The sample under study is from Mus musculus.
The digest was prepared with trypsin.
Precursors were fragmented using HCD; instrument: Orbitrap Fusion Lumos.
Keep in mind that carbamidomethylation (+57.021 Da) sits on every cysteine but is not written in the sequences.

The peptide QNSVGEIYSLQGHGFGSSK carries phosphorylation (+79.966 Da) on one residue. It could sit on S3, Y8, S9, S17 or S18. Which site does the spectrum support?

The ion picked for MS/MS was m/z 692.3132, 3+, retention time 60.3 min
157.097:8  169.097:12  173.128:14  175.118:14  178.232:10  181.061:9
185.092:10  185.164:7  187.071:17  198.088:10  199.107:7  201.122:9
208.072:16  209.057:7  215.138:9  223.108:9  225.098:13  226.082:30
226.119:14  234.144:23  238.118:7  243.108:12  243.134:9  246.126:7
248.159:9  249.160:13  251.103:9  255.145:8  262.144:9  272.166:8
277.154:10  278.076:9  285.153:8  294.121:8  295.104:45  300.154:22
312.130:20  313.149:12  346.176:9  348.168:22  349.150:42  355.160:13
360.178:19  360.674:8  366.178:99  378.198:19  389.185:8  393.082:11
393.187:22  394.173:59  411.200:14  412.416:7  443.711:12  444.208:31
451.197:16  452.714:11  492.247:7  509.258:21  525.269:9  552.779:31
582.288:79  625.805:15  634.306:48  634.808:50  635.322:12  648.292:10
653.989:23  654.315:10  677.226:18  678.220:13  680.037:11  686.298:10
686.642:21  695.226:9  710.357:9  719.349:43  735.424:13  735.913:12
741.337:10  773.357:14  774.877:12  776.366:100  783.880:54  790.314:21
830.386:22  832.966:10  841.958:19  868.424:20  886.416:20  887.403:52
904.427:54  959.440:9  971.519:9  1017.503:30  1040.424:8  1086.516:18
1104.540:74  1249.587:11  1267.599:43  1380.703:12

The evidence from y(12)(2+) at 634.306, y(15)(2+) at 783.880 and y(12) at 1267.599 fits S3 and not Y8. Checked against y(12)(2+) at 634.306, y(15)(2+) at 783.880 and y(11) at 1104.540: S3 fits, no fit for S9. The fragment evidence, y(6) at 582.288, y(8) at 776.366 and y(11) at 1104.540, agrees with S3 but not with S17. The answer is S3, corresponding to QNS[+79.9663]VGEIYSLQGHGFGSSK.

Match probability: 0.99
Annotated peaks: 157.097 (internal VG), 173.128 (internal SL-28), 187.071 (internal GE), 201.122 (internal SL), 215.138 (internal EI-28), 223.108 (internal YS-28), 225.098 (b(2)-18), 226.082 (b(2)-17), 234.144 (y(2)), 243.108 (b(2)), 243.134 (internal EI), 249.160 (internal IY-28), 251.103 (internal YS), 277.154 (internal IY), 300.154 (internal GEI), 312.130 (b(3)-98), 349.150 (internal GFGS), 360.178 (y(7)(2+)), 378.198 (y(4)), 393.082 (b(3)-17), 411.200 (b(4)-98), 443.711 (y(9)-18(2+)), 444.208 (y(9)-17(2+)), 452.714 (y(9)(2+)), 492.247 (internal YSLQ), 509.258 (y(10)(2+)), 525.269 (y(5)), 552.779 (y(11)(2+)), 582.288 (y(6)), 634.306 (y(12)(2+)), 634.808 (y(12)(2+)+i), 677.226 (b(6)-18), 678.220 (b(6)-17), 686.642 (precursor-17(3+)), 719.349 (y(7)), 774.877 (y(15)-18(2+)), 776.366 (y(8)), 783.880 (y(15)(2+)), 790.314 (b(7)-18), 886.416 (y(9)-18), 887.403 (y(9)-17), 904.427 (y(9)), 1017.503 (y(10)), 1104.540 (y(11)), 1249.587 (y(12)-18), 1267.599 (y(12)), 1380.703 (y(13))